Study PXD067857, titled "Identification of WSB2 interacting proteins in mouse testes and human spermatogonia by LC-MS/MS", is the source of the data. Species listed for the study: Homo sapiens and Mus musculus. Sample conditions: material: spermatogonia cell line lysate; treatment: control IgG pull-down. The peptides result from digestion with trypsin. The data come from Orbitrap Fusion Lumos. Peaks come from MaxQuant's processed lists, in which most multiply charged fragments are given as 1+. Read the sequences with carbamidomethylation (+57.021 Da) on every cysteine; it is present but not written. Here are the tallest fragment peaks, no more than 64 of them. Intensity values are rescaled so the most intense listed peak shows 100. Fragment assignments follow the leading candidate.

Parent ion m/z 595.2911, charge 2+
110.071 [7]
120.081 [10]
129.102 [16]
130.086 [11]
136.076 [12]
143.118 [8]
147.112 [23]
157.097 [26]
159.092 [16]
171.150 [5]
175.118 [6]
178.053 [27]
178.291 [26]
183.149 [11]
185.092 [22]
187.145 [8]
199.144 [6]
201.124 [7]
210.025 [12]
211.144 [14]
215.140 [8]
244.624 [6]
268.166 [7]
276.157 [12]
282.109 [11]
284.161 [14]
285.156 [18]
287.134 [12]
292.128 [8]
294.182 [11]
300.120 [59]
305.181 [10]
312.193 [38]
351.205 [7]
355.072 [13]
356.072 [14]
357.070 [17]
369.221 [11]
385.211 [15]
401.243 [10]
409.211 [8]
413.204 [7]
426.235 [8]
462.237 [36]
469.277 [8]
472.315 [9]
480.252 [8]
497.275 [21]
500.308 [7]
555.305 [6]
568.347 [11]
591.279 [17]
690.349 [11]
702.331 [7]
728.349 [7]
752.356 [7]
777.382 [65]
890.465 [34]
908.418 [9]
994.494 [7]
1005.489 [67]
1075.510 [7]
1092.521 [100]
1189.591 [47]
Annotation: 129.102 y1-H2O | 130.086 y1-NH3 | 147.112 y1 | 157.097 a2 | 159.092 immonium W | 185.092 b2 | 201.124 internal IS | 276.157 y2 | 282.109 b3-H2O | 300.120 b3 | 385.211 a4 | 413.204 b4 | 462.237 y3 | 591.279 y4 | 690.349 y5 | 728.349 b7 | 777.382 y6 | 890.465 y7 | 1005.489 y8 | 1092.521 y9
Candidate peptides:
- PSDISVEWEK	near certain, 99%
Formula: C53H80N12O19
Error: +1.2 ppm
Intensity explained: 52%
Backbone bonds with an ion: 9 of 9
Peptide ends: one end was not made by the enzyme